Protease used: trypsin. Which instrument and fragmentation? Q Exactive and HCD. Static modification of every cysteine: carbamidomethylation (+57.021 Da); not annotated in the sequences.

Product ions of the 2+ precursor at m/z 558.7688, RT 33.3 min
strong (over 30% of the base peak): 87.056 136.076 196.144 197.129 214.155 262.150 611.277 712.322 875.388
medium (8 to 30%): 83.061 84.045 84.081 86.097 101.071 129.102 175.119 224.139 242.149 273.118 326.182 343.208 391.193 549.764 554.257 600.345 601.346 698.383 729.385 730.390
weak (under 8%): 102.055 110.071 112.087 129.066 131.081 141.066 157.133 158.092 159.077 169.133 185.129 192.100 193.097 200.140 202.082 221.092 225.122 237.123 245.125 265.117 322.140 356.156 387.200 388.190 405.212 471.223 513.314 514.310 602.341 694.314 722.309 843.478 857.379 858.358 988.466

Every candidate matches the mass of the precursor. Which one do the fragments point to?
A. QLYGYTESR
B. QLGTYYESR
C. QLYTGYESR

Candidate C.

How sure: 0.99
Explained peaks: y1 175.119, y2 262.150, y3 391.193, y4 554.257, y5 611.277, y6 712.322, y7 875.388, y8 988.466, b2 242.149, b3 405.212, y1-NH3 158.092, y2-NH3 245.125, y6-H2O 694.314, y7-H2O 857.379, y7-NH3 858.358, b2-H2O 224.139, b2-NH3 225.122, b3-H2O 387.200, b3-NH3 388.190, a1 101.071, a2 214.155, parent-H2O²⁺ 549.764, int(TG-CO) 131.081, int(TG-H2O) 141.066, int(TG) 159.077, int(GY-CO) 193.097, int(GY) 221.092, int(YT-CO) 237.123, int(YT) 265.117, int(YTG) 322.140, imm E-H2O 84.045, imm L/I 86.097, imm E 102.055, imm R-NH3 112.087, imm Y 136.076